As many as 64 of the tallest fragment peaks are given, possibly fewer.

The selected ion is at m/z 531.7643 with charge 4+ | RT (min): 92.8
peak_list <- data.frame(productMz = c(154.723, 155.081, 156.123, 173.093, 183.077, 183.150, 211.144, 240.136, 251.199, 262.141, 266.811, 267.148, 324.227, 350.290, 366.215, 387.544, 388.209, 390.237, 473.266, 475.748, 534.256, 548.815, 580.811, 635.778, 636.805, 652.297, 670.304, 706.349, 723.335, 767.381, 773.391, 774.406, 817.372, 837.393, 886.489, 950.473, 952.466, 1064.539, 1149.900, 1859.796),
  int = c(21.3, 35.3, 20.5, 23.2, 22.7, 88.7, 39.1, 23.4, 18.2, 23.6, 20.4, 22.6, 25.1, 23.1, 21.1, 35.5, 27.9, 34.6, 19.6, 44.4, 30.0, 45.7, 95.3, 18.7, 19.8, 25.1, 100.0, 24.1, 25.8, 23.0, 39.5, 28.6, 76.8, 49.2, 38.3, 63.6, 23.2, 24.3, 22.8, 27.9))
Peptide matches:
  EATEKEFEPLLNWM(+15.99)KDK	90%
Mods: oxidation on M14 | Formula: C95H146N22O31S | Calculated mass: 2123.0245 Da | Bonds covered: 5 of 16 | Source protein: Endoplasmin (Hsp90b1, P08113) | Protein positions: 609-625 | Protein's organism: Mus musculus | Precursor neutral mass: 2123.028 Da | Order not shown by the fragments: E1-E8, P9-L10, N12-M14, D16-K17
Peaks accounted for:
a2: 173.09
b2-18: 183.08
PL-28 internal: 183.15
PL internal: 211.14
y2: 262.14
PLL internal: 324.23
y9^3+: 387.54
y3: 390.24
y7^2+: 475.75
EKEF internal: 534.26
y9-64^2+: 548.82
y9^2+: 580.81
b6-18: 670.30
y6-64: 773.39
b7-18: 817.37
y6: 837.39
y7: 950.47

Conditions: Sampled organism(s): Mus musculus. Peptides were generated by digestion with trypsin. Acquisition: HCD on Orbitrap Exploris 480.